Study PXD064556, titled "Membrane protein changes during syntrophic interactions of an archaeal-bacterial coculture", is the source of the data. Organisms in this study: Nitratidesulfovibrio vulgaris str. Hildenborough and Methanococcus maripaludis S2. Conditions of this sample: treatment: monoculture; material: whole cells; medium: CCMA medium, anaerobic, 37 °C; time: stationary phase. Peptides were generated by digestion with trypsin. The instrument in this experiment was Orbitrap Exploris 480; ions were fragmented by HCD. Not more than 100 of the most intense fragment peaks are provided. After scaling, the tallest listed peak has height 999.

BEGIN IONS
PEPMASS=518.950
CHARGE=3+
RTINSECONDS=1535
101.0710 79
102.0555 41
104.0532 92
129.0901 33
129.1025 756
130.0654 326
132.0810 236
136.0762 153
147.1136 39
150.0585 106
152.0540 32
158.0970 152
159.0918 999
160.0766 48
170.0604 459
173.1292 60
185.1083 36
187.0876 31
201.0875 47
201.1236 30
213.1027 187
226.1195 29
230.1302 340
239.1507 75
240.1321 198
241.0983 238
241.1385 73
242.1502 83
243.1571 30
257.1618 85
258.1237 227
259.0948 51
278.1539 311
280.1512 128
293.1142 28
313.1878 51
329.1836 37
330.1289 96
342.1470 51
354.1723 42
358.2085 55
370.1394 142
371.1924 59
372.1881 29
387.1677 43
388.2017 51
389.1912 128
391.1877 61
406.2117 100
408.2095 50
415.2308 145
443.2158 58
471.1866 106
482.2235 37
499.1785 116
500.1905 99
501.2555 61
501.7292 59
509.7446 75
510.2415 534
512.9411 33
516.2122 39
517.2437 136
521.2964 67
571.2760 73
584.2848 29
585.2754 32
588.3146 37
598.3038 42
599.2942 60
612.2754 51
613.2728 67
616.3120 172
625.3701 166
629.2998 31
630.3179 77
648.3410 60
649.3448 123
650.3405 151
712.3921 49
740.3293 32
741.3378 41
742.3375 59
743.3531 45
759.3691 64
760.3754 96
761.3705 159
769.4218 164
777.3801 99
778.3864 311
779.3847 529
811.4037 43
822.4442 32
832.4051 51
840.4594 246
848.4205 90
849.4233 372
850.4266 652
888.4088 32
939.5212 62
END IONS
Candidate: MGVTQVVAGSPIGPNK
Match confidence: high, 90%
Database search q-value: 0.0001
Measured neutral mass: 1553.828 Da
Order taken from the database: M1-T4, P11-I12, P14-N15
Interpreted peaks:
Q immonium 101.0710
M immonium 104.0532
y1-H2O 129.1025
y1 147.1136
y6++ 313.1878
y3 358.2085
b4 389.1912
y4 415.2308
p-H2O+++ 512.9411
b5 517.2437
a6 588.3146
b6-H2O 598.3038
b6-NH3 599.2942
b6 616.3120
y6 625.3701
y7 712.3921
y8 769.4218
y9-H2O 822.4442
y9 840.4594
y10 939.5212
Probably mixed in: WAEELQKM, charge 2, m/z 517.75; its peaks: y1 150.0585, b2 258.1237, y2 278.1539, b3 387.1677, y3 406.2117, b4 516.2122, y5 648.3410, y6 777.3801, y7 848.4205